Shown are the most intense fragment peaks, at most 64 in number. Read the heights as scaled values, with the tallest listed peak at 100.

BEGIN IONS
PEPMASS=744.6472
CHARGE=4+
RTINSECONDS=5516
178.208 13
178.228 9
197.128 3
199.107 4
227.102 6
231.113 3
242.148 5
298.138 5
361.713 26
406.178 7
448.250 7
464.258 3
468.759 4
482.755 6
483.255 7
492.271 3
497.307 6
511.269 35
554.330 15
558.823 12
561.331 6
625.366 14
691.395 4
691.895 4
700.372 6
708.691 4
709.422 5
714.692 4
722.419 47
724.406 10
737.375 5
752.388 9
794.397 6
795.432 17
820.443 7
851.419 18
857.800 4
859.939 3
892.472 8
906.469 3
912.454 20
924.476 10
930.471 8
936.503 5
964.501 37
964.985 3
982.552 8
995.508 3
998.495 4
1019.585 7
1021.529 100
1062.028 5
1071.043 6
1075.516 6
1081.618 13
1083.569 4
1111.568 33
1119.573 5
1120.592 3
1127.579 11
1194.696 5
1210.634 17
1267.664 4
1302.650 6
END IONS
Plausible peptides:
1. (pyro)-QFFLQFHFKMEKPPAPPSLPAGPPGVK - very likely, 90%
Mods: cyclisation to pyroglutamate on the N-terminus; Formula: C145H211N33O33S; Calculated monoisotopic mass: 2974.5568 Da; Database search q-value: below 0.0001; Protein: Splicing factor 3A subunit 2 (SF3A2, Q15428); Organism: Homo sapiens; Precursor neutral mass: 2974.560 Da
Explained peaks: 497.307 y5 | 554.330 y6 | 625.366 y7 | 722.419 y8 | 361.713 y8^2+ | 1019.585 y11 | 558.823 y12^2+ | 691.395 y15^2+ | 406.178 b3 | 794.397 b6 | 930.471 b15^2+ | 1071.043 b18^2+ | 1127.579 b19^2+ | 1062.028 b18-18^2+ | 231.113 a2 | 691.895 y15^2+ iso1

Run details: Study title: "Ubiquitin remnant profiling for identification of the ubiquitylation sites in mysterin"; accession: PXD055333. The material is from Homo sapiens. The sample: strain: HEK293T; material: cells; genotype: mysterin RING finger and RZ finger mutant (H4014N/H4509A) overexpression; extract: K-ε-GG ubiquitin remnant peptide enrichment. Digestion of the proteins employed trypsin. The peptide ions were fragmented by HCD; the mass spectrometer was Orbitrap Fusion Lumos.